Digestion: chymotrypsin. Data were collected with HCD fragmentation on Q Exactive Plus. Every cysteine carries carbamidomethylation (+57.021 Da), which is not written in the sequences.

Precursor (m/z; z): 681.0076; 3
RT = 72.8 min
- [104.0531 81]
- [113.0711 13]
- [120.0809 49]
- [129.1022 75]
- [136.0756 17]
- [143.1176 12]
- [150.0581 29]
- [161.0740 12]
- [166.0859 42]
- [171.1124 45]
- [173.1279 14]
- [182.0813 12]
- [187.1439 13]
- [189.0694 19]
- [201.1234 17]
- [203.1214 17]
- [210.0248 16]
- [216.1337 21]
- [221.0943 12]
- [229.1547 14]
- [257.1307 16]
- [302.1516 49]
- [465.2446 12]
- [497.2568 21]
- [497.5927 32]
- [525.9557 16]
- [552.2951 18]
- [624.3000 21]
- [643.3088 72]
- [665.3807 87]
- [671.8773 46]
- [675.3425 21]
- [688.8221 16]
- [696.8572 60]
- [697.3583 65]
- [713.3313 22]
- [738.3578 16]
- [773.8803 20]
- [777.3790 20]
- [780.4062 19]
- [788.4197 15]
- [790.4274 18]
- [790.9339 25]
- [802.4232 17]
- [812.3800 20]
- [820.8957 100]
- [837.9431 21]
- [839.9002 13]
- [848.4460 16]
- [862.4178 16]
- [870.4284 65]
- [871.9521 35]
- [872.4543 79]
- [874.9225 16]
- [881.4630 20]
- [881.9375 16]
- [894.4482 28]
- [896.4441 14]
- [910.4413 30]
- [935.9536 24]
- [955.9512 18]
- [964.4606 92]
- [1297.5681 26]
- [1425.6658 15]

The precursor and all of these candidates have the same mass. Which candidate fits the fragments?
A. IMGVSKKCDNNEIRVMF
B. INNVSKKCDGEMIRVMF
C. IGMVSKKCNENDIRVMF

Choice C (IGMVSKKCNENDIRVMF).

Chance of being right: 99%
Marked peaks: 104.0531 -> Imm-M; 120.0809 -> Imm-F; 143.1176 -> a2; 161.0740 -> GM-28 internal; 166.0859 -> y1; 171.1124 -> b2; 189.0694 -> GM internal; 216.1337 -> SK internal; 302.1516 -> b3; 552.2951 -> y4; 624.3000 -> y15^3+; 643.3088 -> y16^3+; 665.3807 -> y5; 688.8221 -> b12^2+; 713.3313 -> y11^2+; 777.3790 -> y12^2+; 780.4062 -> y6; 812.3800 -> y13-17^2+; 820.8957 -> y13^2+; 870.4284 -> y14^2+; 894.4482 -> y7; 935.9536 -> y15^2+; 955.9512 -> y16-17^2+; 964.4606 -> y16^2+; 1297.5681 -> y10; 1425.6658 -> y11